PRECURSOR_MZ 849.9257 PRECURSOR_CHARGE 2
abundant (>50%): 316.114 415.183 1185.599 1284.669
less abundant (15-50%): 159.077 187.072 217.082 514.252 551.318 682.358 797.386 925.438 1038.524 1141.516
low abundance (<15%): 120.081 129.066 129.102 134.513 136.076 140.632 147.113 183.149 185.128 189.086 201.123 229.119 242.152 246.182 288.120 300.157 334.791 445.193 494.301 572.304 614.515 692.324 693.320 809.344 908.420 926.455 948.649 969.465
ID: DAEVVFIQDMGFTVK (99%)
Modifications: none
Backbone bonds with an ion: 12 of 14
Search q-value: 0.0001
Measured neutral mass: 1697.837 Da
Stretches of unproven order: D1-A2, F12-T13
Peaks accounted for:
316.114	b3
1185.599	y10
415.183	b4
1284.669	y11
187.072	b2
1038.524	y9
925.438	y8
797.386	y7
682.358	y6
159.077	a2
514.252	b5
551.318	y5
201.123	int(TV)
147.113	y1
120.081	imm(F)
300.157	int(AEV)
908.420	y8-NH3
229.119	int(EV)
494.301	y4
246.182	y2
129.102	y1-H2O
288.120	a3
242.152	int(IQ)

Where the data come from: Species listed for the study: Spodoptera frugiperda and Trichoplusia ni. The sample: strain: High Five; material: cells; extract: tryptic peptides, high pH reversed-phase prefractionated; method: MaxQuant Andromeda peak list, HCD FTMS. The protein sample was treated with trypsin for digestion. Note that fragments of known charge are reported as if singly charged.